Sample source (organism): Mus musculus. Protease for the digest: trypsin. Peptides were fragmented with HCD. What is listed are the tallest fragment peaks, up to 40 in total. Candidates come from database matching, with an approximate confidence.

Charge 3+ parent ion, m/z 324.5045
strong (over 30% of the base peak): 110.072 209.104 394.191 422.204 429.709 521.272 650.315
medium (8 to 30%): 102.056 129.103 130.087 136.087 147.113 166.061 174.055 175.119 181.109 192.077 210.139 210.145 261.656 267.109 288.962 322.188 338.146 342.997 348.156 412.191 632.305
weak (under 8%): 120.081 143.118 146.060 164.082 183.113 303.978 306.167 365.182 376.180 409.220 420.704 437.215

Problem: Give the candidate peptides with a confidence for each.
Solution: LAHEVGW[Dioxidation]K
ID confidence: 90%
Other possibilities: none in contention

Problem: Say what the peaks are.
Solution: {"147.113": "y1", "365.182": "y2", "422.204": "y3", "521.272": "y4", "650.315": "y5", "394.191": "y6^2", "429.709": "y7^2", "322.188": "b3", "129.103": "y1-H2O", "130.087": "y1-NH3", "348.156": "y2-NH3", "632.305": "y5-H2O", "420.704": "y7-H2O^2", "181.109": "AH-CO internal", "209.104": "AH internal", "267.109": "HE internal", "338.146": "AHE internal", "437.215": "AHEV internal", "102.056": "imm. E", "110.072": "imm. H"}

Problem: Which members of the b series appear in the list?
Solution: b3.